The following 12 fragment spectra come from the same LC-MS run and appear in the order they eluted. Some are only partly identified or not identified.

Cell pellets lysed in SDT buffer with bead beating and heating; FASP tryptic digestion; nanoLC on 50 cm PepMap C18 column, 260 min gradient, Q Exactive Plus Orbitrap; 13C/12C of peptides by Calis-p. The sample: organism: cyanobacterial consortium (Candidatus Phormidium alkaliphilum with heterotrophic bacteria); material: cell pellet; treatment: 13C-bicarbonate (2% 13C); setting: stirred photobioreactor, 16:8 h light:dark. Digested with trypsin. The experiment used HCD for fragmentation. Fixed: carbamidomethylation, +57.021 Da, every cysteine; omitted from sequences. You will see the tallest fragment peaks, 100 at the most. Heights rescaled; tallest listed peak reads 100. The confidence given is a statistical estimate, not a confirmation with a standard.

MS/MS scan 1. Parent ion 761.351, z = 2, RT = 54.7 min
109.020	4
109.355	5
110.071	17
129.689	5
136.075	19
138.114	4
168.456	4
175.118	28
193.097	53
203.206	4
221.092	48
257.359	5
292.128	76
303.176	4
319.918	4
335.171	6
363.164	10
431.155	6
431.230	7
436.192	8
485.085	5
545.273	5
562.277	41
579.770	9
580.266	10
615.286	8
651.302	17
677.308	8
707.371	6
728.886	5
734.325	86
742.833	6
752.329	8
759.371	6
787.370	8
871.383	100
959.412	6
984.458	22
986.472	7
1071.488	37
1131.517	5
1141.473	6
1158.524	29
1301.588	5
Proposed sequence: GYAASSLHGDMQQR at M+1 - firm
Share of listed intensity explained: 85%; Measured neutral mass: 1520.687 Da (M+1 peak); Order taken from the database: G1-Y2
Identified fragments: 871.383 is y(7) | 734.325 is y(6) | 292.128 is b(3) | 193.097 is a(2) | 221.092 is b(2) | 562.277 is y(4) | 1071.488 is y(9) | 1158.524 is y(10) | 175.118 is y(1) | 984.458 is y(8) | 136.075 is imm Y | 110.071 is imm H | 363.164 is b(4) | 579.770 is y(10) 2+ | 615.286 is y(11) 2+ | 436.192 is y(7) 2+ | 752.329 is precursor-NH3 2+ | 787.370 is b(8) | 677.308 is y(5) | 431.230 is y(3) | 335.171 is a(4) | 759.371 is a(8) | 959.412 is b(10) | 303.176 is y(2)

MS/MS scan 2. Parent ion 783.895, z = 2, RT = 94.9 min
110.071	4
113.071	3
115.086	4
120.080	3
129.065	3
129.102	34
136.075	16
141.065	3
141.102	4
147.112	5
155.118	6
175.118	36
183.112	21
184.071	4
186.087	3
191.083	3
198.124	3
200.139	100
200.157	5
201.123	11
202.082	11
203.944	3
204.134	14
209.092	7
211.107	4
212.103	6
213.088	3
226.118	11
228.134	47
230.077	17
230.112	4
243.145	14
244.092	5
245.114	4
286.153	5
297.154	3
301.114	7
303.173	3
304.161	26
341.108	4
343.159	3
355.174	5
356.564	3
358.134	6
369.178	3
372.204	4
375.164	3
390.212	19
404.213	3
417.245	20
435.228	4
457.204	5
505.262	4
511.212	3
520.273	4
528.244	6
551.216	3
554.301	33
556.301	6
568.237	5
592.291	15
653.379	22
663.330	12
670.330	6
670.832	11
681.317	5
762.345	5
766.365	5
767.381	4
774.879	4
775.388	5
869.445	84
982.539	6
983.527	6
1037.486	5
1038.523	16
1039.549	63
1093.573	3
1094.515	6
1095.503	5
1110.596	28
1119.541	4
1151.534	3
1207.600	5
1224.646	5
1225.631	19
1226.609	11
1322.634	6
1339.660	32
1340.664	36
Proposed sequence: NLN(deam)NAGISEVHIER - good; or NLNN(deam)AGISEVHIER - speculative
The peaks do not settle the modification site.
Share of listed intensity explained: 66%; Measured neutral mass: 1565.775 Da; Order taken from the database: N1-L2, S8-E9
Identified fragments for the first candidate: 200.139 is a(2) | 869.445 is y(7) | 1039.549 is y(9) | 228.134 is b(2) | 1340.664 is y(12) M+1 | 175.118 is y(1) | 554.301 is y(4) | 1339.660 is y(12) | 1110.596 is y(10) | 304.161 is y(2) | 653.379 is y(5) | 183.112 is internal IS-H2O | 417.245 is y(3) | 230.077 is internal N(deam)N | 201.123 is internal IS | 202.082 is internal N(deam)N-CO | 301.114 is internal N(deam)NA | 670.330 is y(12) 2+ | 982.539 is y(8) | 1322.634 is y(12)-NH3 | 358.134 is internal N(deam)NAG | 528.244 is b(5) | 681.317 is b(7)-NH3 | 568.237 is b(6)-NH3 | 775.388 is precursor-NH3 2+ | 1224.646 is y(11) | 286.153 is y(2)-H2O | 457.204 is b(4) | 1207.600 is y(11)-NH3 | 435.228 is y(7) 2+ | 110.071 is imm H | 211.107 is b(2)-NH3 | 520.273 is y(9) 2+ | 767.381 is b(8)-H2O | 774.879 is precursor-H2O 2+ | 1093.573 is y(10)-NH3 | 129.065 is internal AG | 343.159 is b(3) | 511.212 is b(5)-NH3 | 186.087 is internal NA

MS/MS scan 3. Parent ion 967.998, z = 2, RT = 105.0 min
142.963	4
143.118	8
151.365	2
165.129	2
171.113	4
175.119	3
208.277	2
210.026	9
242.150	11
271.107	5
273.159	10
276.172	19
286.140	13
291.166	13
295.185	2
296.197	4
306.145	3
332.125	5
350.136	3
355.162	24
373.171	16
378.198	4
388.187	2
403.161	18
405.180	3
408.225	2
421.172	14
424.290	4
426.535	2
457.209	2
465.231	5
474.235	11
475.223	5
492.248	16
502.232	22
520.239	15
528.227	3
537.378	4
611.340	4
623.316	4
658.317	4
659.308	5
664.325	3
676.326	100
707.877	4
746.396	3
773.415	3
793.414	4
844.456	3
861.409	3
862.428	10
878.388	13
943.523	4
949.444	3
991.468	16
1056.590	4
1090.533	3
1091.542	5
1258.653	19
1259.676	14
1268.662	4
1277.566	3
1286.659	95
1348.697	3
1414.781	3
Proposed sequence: AVDSFKPVVLSDPNSSGSK at M+1 - firm
Share of listed intensity explained: 73%; Measured neutral mass: 1933.981 Da (M+1 peak); Order taken from the database: A1-V2, P7-V8, S11-D12, P13-N14, G17-K19
Identified fragments: 676.326 is y(7) | 1286.659 is y(13) | 355.162 is b(4)-H2O | 502.232 is b(5)-H2O | 1258.653 is b(12) | 276.172 is internal FK | 492.248 is a(5) | 373.171 is b(4) | 991.468 is y(10) | 520.239 is b(5) | 286.140 is b(3) | 291.166 is y(3) | 878.388 is y(9) | 273.159 is y(3)-H2O | 143.118 is a(2) | 1091.542 is y(11) M+1 | 465.231 is y(5) | 332.125 is internal DSF-H2O | 658.317 is y(7)-H2O | 171.113 is b(2) | 943.523 is b(9) | 1268.662 is y(13)-H2O | 611.340 is internal PVVLSD | 296.197 is internal PVV | 707.877 is y(14) 2+ | 378.198 is y(4) | 424.290 is internal KPVV | 350.136 is internal DSF | 844.456 is b(8) | 1090.533 is y(11)

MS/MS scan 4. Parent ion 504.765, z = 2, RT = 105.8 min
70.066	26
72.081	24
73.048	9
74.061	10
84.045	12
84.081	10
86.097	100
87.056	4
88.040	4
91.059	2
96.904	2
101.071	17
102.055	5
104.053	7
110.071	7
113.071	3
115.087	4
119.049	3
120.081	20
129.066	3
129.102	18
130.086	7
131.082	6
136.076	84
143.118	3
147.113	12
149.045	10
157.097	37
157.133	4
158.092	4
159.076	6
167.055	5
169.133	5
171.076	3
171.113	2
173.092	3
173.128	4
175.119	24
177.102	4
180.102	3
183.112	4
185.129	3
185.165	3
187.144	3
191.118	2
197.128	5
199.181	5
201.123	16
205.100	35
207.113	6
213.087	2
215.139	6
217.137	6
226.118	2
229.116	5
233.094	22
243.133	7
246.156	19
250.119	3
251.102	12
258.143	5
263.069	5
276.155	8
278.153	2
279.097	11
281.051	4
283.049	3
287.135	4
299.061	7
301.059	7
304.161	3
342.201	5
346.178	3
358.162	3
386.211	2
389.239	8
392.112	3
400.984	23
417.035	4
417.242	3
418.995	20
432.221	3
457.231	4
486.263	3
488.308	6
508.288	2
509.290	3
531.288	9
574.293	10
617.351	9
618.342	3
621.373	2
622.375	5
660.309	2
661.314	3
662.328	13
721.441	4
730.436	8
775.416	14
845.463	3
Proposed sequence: YDIEVIEK - firm
Share of listed intensity explained: 39%; Measured neutral mass: 1007.515 Da; Order taken from the database: none
Identified fragments: 86.097 is imm L/I | 136.076 is imm Y | 72.081 is imm V | 129.102 is y(1)-H2O | 251.102 is a(2) | 147.113 is y(1) | 84.045 is imm E-H2O | 279.097 is b(2) | 84.081 is imm K-NH3 | 617.351 is y(5) | 730.436 is y(6) | 389.239 is y(3) | 276.155 is y(2) | 130.086 is y(1)-NH3 | 488.308 is y(4) | 102.055 is imm E | 258.143 is y(2)-H2O | 342.201 is internal IEV | 457.231 is internal DIEV | 88.040 is imm D | 845.463 is y(7) | 358.162 is internal DIE

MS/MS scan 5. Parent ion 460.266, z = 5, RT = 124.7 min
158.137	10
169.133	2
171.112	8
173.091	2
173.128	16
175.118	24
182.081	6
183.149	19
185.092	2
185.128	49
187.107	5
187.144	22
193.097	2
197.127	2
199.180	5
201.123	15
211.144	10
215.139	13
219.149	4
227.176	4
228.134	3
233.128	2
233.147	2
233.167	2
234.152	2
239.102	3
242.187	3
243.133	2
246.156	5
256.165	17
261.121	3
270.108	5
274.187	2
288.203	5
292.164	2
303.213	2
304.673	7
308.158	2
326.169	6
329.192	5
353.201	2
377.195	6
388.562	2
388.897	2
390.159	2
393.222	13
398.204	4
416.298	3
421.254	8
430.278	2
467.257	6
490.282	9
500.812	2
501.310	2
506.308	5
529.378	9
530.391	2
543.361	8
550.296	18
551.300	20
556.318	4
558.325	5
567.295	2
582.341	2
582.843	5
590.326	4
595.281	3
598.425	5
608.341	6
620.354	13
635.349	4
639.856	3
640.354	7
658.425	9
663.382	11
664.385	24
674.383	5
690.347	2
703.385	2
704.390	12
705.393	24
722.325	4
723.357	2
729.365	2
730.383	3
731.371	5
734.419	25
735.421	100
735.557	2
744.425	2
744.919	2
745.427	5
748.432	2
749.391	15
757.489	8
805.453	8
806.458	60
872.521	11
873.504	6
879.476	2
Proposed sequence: ISPIKPGDPIDYKDVELLRK at M+1 - good
Share of listed intensity explained: 12%; Measured neutral mass: 2296.294 Da (M+1 peak); Order taken from the database: I1-S2, P3-K5, P6-D8, P9-I10, R19-K20
Identified fragments: 173.128 is a(2) | 201.123 is b(2) | 872.521 is y(7) | 529.378 is y(4) | 658.425 is y(5) | 757.489 is y(6) | 640.354 is y(10) 2+ M+1 | 582.843 is y(9) 2+ M+1 | 416.298 is y(3) | 639.856 is y(10) 2+ | 744.919 is y(12) 2+ | 388.897 is y(9) 3+ M+1 | 303.213 is y(2) | 582.341 is y(9) 2+ | 501.310 is y(8) 2+ M+1 | 879.476 is y(15) 2+ | 500.812 is y(8) 2+ | 388.562 is y(9) 3+

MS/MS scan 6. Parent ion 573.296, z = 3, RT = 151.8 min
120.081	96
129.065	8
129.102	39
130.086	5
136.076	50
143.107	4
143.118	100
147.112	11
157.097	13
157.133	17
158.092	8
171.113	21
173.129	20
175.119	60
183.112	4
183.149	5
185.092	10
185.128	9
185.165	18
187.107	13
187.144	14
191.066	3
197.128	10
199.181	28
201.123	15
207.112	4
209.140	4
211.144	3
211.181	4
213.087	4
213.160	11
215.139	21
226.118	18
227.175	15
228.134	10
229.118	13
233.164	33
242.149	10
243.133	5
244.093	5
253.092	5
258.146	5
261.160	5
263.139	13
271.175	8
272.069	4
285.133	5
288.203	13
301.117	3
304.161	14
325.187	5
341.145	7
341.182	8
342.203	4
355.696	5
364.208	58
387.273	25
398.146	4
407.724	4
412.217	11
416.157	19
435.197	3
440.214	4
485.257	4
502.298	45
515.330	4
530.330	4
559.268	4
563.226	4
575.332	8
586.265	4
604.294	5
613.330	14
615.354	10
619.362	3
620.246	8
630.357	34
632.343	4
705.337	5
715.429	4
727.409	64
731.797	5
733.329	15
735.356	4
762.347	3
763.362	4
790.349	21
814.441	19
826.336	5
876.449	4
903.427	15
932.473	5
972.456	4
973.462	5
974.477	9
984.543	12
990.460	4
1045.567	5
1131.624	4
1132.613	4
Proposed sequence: GIYDHFGISPQDVIR at M+1 - firm
Share of listed intensity explained: 65%; Measured neutral mass: 1716.866 Da (M+1 peak); Order taken from the database: G1-I2, Y3-H5
Identified fragments: 143.118 is a(2) | 120.081 is imm F | 727.409 is y(6) | 175.119 is y(1) | 364.208 is y(6) 2+ | 136.076 is imm Y | 502.298 is y(4) | 630.357 is y(5) | 387.273 is y(3) | 171.113 is b(2) | 790.349 is b(7) | 173.129 is internal IS-CO | 416.157 is internal YDH | 814.441 is y(7) | 185.165 is internal VI-CO | 226.118 is internal PQ | 201.123 is internal IS | 733.329 is b(6) | 903.427 is b(8) | 613.330 is y(5)-NH3 | 288.203 is y(2) | 157.097 is internal SP-CO | 984.543 is y(9) | 213.160 is internal VI | 185.092 is internal SP | 158.092 is y(1)-NH3 | 271.175 is y(2)-NH3 | 341.145 is internal PQD | 253.092 is internal DH | 258.146 is internal GIS | 355.696 is y(6)-NH3 2+ | 973.462 is b(9)-H2O M+1 | 705.337 is a(6) | 285.133 is internal HF | 244.093 is internal QD | 586.265 is b(5) | 972.456 is b(9)-H2O | 763.362 is b(14)-NH3 2+ | 563.226 is internal YDHF | 990.460 is b(9) | 407.724 is y(7) 2+ | 1131.624 is y(10) | 440.214 is internal PQDV | 183.112 is internal IS-H2O

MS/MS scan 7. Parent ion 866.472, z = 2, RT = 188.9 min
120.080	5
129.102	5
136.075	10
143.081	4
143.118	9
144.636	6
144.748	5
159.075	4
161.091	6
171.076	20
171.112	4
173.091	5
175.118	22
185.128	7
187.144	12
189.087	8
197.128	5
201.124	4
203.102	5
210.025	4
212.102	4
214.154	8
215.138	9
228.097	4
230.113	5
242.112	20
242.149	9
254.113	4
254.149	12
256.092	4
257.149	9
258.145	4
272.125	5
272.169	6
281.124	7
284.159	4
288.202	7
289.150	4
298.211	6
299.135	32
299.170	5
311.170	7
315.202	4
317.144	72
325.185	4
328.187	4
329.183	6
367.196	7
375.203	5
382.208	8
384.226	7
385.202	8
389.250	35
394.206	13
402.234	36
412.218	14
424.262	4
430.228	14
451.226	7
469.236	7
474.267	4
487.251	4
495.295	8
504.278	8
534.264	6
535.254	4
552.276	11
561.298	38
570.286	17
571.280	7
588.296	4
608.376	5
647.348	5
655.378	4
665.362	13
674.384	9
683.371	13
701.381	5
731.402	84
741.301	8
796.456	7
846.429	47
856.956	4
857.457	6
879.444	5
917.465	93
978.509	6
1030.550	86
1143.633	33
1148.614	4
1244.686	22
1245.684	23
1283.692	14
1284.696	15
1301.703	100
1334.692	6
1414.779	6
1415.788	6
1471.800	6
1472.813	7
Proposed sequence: STAGIGTLLADGIGDTLR at M+1 - firm
Share of listed intensity explained: 79%; Measured neutral mass: 1730.929 Da (M+1 peak); Order taken from the database: S1-T2
Identified fragments: 1301.703 is y(13) | 917.465 is y(9) | 1030.550 is y(10) | 731.402 is y(7) | 317.144 is b(4) | 846.429 is y(8) | 561.298 is y(5) | 402.234 is a(5) | 389.250 is y(3) | 1143.633 is y(11) | 299.135 is b(4)-H2O | 1245.684 is y(12) M+1 | 1244.686 is y(12) | 175.118 is y(1) | 242.112 is b(3)-H2O | 171.076 is b(2)-H2O | 570.286 is b(7)-H2O | 1284.696 is y(13)-H2O M+1 | 1283.692 is y(13)-H2O | 412.218 is b(5)-H2O | 430.228 is b(5) | 683.371 is b(8)-H2O | 187.144 is internal TL-CO | 143.118 is internal GI-CO | 674.384 is y(6) | 242.149 is internal AGI | 215.138 is internal TL | 189.087 is b(2) | 504.278 is y(4) | 469.236 is b(6)-H2O | 1472.813 is y(15) M+1 | 185.128 is internal LA | 796.456 is b(9)-H2O | 288.202 is y(2) | 298.211 is internal LLA | 329.183 is internal GIGT | 857.457 is precursor-NH3 2+ | 1415.788 is y(14) M+1 | 1414.779 is y(14) | 161.091 is a(2) | 1471.800 is y(15) | 299.170 is internal AGIG | 701.381 is b(8) | 197.128 is internal TL-H2O | 230.113 is internal TAG | 173.091 is internal TA | 212.102 is internal TAG-H2O | 289.150 is a(4) | 487.251 is b(6) | 856.956 is precursor-H2O 2+ | 171.112 is internal GI | 588.296 is b(7) | 159.075 is internal GT

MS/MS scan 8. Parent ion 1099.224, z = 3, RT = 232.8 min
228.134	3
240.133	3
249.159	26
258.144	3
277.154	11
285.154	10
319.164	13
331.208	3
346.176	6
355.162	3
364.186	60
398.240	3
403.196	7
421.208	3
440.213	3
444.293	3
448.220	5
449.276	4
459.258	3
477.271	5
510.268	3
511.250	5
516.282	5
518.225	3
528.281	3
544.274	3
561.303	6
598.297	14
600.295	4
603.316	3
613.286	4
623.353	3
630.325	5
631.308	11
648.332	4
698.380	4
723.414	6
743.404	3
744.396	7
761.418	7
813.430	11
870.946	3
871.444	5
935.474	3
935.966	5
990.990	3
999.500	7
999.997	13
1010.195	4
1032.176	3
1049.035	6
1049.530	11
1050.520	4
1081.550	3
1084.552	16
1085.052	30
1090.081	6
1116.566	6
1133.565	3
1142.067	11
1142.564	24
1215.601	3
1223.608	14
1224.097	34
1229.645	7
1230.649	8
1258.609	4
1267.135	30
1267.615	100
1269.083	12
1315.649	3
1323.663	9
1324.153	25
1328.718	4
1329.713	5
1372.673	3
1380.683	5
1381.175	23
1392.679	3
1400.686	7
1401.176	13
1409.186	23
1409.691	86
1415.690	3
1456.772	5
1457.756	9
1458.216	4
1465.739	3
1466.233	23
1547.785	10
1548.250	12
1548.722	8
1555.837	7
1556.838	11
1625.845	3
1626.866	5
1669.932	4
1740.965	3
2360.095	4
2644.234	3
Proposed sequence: SIYIGNLSYDAVQEDLEEVFREYGTVKR at M+2 - good; or SIYIGNLSYDAVQ(deam)EDLEEVFREYGTVKR at M+1 - speculative
The extra dalton could be deamidation or an isotope peak.
Share of listed intensity explained: 57%; Measured neutral mass: 3294.650 Da (M+2 peak); Order taken from the database: S1-Y3, L16-E22, Y23-R28
Identified fragments for the first candidate: 1409.691 is y(24) 2+ M+1 | 364.186 is b(3) | 1267.135 is y(21) 2+ | 1085.052 is y(18) 2+ M+1 | 1324.153 is y(22) 2+ M+1 | 1142.564 is y(19) 2+ M+1 | 1409.186 is y(24) 2+ | 1466.233 is y(25) 2+ M+1 | 1381.175 is y(23) 2+ M+1 | 1084.552 is y(18) 2+ | 1223.608 is y(20) 2+ | 1401.176 is y(24)-NH3 2+ M+1 | 999.997 is y(16) 2+ M+1 | 1049.530 is y(17) 2+ M+1 | 631.308 is b(6)-NH3 | 813.430 is y(13) 2+ | 1142.067 is y(19) 2+ | 285.154 is internal IGN | 1323.663 is y(22) 2+ | 999.500 is y(16) 2+ | 1400.686 is y(24)-NH3 2+ | 761.418 is b(7) | 744.396 is b(7)-NH3 | 1049.035 is y(17) 2+ | 723.414 is y(6) | 346.176 is b(3)-H2O | 477.271 is b(4) | 871.444 is y(14) 2+ M+1 | 516.282 is b(5)-H2O | 448.220 is internal YIGN | 1380.683 is y(23) 2+ | 630.325 is b(6)-H2O | 1258.609 is y(21)-NH3 2+ | 449.276 is a(4) | 648.332 is b(6) | 990.990 is y(16)-NH3 2+ | 743.404 is b(7)-H2O | 398.240 is internal IGNL | 1465.739 is y(25) 2+ | 870.946 is y(14) 2+ | 935.474 is y(15) 2+ | 1133.565 is y(19)-NH3 2+ | 240.133 is internal GTV-H2O | 459.258 is b(4)-H2O | 258.144 is internal GTV | 421.208 is internal YGTV | 1625.845 is y(13)

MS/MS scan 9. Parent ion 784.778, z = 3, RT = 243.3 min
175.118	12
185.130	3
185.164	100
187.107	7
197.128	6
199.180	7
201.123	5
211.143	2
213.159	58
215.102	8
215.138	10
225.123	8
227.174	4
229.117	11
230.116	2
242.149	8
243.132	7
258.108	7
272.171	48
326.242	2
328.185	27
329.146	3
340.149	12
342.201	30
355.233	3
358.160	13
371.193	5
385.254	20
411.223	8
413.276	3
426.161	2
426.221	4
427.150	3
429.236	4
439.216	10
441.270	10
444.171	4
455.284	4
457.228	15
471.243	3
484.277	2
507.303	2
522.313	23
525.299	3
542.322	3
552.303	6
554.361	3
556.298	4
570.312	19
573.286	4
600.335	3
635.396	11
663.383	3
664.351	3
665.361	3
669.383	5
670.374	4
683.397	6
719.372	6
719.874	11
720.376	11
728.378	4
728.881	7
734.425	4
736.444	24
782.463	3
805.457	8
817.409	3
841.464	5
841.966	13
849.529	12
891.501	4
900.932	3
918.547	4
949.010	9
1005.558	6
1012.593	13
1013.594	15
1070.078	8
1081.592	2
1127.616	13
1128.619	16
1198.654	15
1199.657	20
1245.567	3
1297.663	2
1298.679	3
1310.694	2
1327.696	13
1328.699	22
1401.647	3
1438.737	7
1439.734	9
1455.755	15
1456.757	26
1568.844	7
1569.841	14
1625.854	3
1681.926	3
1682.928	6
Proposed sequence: LVELDVLIQEADYITLHIPR at M+2 - firm
Share of listed intensity explained: 86%; Measured neutral mass: 2351.312 Da (M+2 peak); Order taken from the database: L1-V2
Identified fragments: 185.164 is a(2) | 213.159 is b(2) | 272.171 is y(2) | 342.201 is b(3) | 328.185 is internal LDV | 1456.757 is y(12) M+1 | 736.444 is y(6) | 522.313 is y(4) | 1328.699 is y(11) M+1 | 1199.657 is y(10) M+1 | 385.254 is y(3) | 570.312 is b(5) | 1128.619 is y(9) M+1 | 1013.594 is y(8) M+1 | 1455.755 is y(12) | 1198.654 is y(10) | 457.228 is internal VELD | 1569.841 is y(13) M+1 | 1327.696 is y(11) | 358.160 is internal ELD | 1127.616 is y(9) | 841.966 is y(14) 2+ M+1 | 1012.593 is y(8) | 340.149 is internal ELD-H2O | 849.529 is y(7) | 175.118 is y(1) | 720.376 is y(12)-NH3 2+ M+1 | 229.117 is internal VE | 719.874 is y(12)-NH3 2+ | 635.396 is y(5) | 441.270 is internal LDVL | 215.138 is internal IT | 1439.734 is y(12)-NH3 M+1 | 215.102 is internal DV | 225.123 is internal EL-H2O | 242.149 is internal IQ | 1438.737 is y(12)-NH3 | 258.108 is internal QE | 243.132 is internal EL | 1568.844 is y(13) | 728.881 is y(12) 2+ M+1 | 199.180 is internal LI-CO | 187.107 is internal DV-CO | 552.303 is b(5)-H2O | 197.128 is internal IT-H2O | 1682.928 is y(14) M+1 | 719.372 is y(12)-H2O 2+ | 669.383 is b(6) | 201.123 is internal VE-CO | 371.193 is internal IQE | 841.464 is y(14) 2+ | 728.378 is y(12) 2+ | 227.174 is internal LI | 444.171 is internal QEAD | 670.374 is y(17) 3+ | 455.284 is b(4) | 355.233 is internal LIQ | 664.351 is y(11) 2+ | 782.463 is b(7) | 1681.926 is y(14) | 329.146 is internal QEA | 211.143 is internal IP | 326.242 is internal VLI | 484.277 is internal LIQE

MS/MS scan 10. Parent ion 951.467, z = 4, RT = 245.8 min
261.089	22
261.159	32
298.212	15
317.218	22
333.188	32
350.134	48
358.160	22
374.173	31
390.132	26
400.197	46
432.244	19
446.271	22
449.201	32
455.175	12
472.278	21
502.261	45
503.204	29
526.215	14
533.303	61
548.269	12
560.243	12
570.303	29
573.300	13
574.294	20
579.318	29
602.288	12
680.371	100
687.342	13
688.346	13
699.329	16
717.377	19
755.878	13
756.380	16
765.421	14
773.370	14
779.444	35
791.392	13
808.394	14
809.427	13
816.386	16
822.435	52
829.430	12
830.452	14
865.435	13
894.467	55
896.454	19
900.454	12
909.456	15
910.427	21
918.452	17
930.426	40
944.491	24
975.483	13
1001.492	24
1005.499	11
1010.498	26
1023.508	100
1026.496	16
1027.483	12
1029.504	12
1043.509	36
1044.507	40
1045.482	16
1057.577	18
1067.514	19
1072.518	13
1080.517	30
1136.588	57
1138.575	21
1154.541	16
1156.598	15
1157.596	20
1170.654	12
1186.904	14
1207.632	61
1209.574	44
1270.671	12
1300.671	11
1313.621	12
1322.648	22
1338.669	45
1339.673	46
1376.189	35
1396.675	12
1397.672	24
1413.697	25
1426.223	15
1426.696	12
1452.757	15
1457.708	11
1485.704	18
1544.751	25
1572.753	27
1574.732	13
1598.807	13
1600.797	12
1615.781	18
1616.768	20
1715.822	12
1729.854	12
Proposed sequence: no peptide assigned
Measured neutral mass: 3801.839 Da

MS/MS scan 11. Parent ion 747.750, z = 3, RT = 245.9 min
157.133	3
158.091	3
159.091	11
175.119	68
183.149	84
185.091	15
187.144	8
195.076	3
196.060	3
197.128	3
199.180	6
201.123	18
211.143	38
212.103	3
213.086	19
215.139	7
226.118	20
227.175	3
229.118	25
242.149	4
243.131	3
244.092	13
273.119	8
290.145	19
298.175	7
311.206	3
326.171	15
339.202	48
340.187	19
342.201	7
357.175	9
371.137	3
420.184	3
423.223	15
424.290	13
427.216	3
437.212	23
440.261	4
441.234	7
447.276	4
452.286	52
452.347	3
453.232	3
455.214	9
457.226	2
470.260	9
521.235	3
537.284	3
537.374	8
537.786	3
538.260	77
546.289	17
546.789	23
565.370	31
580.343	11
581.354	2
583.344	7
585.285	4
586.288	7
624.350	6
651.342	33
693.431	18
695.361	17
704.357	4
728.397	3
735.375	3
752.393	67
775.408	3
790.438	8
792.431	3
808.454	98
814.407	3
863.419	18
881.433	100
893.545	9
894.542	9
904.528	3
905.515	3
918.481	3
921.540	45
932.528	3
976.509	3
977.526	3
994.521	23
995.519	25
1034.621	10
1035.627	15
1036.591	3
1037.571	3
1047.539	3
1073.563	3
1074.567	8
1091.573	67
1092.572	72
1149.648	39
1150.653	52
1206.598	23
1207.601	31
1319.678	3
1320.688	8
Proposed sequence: IPQIIQDIIDPIETITFDR at M+1 - good
Share of listed intensity explained: 91%; Measured neutral mass: 2240.228 Da (M+1 peak); Order taken from the database: I1-P2
Identified fragments: 881.433 is y(7) | 808.454 is b(7) | 183.149 is a(2) | 538.260 is y(4) | 1092.572 is y(9) M+1 | 175.119 is y(1) | 1091.573 is y(9) | 752.393 is y(6) | 452.286 is b(4) | 1150.653 is b(10) M+1 | 339.202 is b(3) | 921.540 is b(8) | 1149.648 is b(10) | 211.143 is b(2) | 651.342 is y(5) | 1207.601 is y(10) M+1 | 565.370 is b(5) | 229.118 is internal DI | 995.519 is y(8) M+1 | 546.789 is y(9) 2+ M+1 | 437.212 is y(3) | 994.521 is y(8) | 1206.598 is y(10) | 226.118 is internal PQ | 340.187 is internal PIE | 213.086 is internal DP | 290.145 is y(2) | 201.123 is internal DI-CO | 863.419 is y(7)-H2O | 693.431 is b(6) | 546.289 is y(9) 2+ | 1035.627 is b(9) M+1 | 185.091 is internal DP-CO | 326.171 is internal IDP | 424.290 is a(4) | 244.092 is internal QD | 580.343 is internal PQIIQ | 1034.621 is b(9) | 455.214 is internal DPIE | 894.542 is a(8) M+1 | 470.260 is internal IIQD | 893.545 is a(8) | 357.175 is internal IQD | 273.119 is y(2)-NH3 | 1074.567 is y(9)-H2O M+1 | 187.144 is internal TI-CO | 537.374 is a(5) | 1320.688 is y(11) M+1 | 790.438 is b(7)-H2O | 342.201 is internal DII | 441.234 is internal PIET | 215.139 is internal TI | 199.180 is internal II-CO | 242.149 is internal QI | 243.131 is internal IE | 537.786 is y(9)-H2O 2+ M+1 | 537.284 is y(9)-H2O 2+ | 1073.563 is y(9)-H2O | 227.175 is internal II | 197.128 is internal TI-H2O | 158.091 is y(1)-NH3 | 420.184 is y(3)-NH3 | 976.509 is y(8)-H2O | 311.206 is a(3) | 521.235 is y(4)-NH3 | 1319.678 is y(11) | 457.226 is internal DIID

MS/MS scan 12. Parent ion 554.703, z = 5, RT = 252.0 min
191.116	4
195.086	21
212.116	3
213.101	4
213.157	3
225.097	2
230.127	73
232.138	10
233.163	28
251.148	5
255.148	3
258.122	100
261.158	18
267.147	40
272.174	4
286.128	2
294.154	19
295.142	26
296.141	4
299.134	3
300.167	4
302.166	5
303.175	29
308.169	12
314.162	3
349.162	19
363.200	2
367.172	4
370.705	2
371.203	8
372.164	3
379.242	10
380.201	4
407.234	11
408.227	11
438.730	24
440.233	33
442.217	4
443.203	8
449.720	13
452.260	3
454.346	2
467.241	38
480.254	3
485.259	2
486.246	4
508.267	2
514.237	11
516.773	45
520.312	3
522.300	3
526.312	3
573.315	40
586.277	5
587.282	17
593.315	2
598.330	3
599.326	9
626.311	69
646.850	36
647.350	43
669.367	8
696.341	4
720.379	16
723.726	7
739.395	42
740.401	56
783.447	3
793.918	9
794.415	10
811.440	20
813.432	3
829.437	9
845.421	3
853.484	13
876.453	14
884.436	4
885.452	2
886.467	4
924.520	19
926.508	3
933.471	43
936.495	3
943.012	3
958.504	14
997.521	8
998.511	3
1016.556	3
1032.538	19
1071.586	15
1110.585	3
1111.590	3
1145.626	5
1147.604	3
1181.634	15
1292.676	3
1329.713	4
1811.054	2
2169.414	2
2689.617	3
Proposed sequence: AWLAASHFILAFFFLVGHLWHAGR at M+2 - firm
Share of listed intensity explained: 78%; Measured neutral mass: 2768.479 Da (M+2 peak); Order taken from the database: A1-W2, A4-F8, G23-R24
Identified fragments: 258.122 is b(2) | 230.127 is a(2) | 626.311 is y(5) | 740.401 is y(6) M+1 | 516.773 is y(9) 2+ | 647.350 is y(11) 2+ M+1 | 933.471 is y(8) | 739.395 is y(6) | 573.315 is y(10) 2+ | 267.147 is internal FF-CO | 467.241 is y(8) 2+ | 646.850 is y(11) 2+ | 440.233 is y(4) | 303.175 is y(3) | 233.163 is internal FI-CO | 295.142 is internal FF | 438.730 is y(7) 2+ | 195.086 is internal GH | 1032.538 is y(9) | 294.154 is internal VGH | 261.158 is internal FI | 720.379 is y(12) 2+ | 1181.634 is b(11) | 1071.586 is b(19) 2+ | 876.453 is y(7) | 308.169 is internal GHL | 407.234 is internal LVGH | 408.227 is internal FFL | 794.415 is y(13) 2+ M+1 | 232.138 is y(2) | 793.918 is y(13) 2+ | 829.437 is y(14) 2+ | 997.521 is b(9) | 371.203 is b(3) | 443.203 is internal ASHF | 251.148 is internal HL | 1145.626 is y(10) | 272.174 is internal WL-CO | 884.436 is b(8) | 300.167 is internal WL | 367.172 is internal AASH | 372.164 is internal SHF | 480.254 is y(21) 5+ | 213.157 is internal LV | 508.267 is y(9)-NH3 2+ | 225.097 is internal SH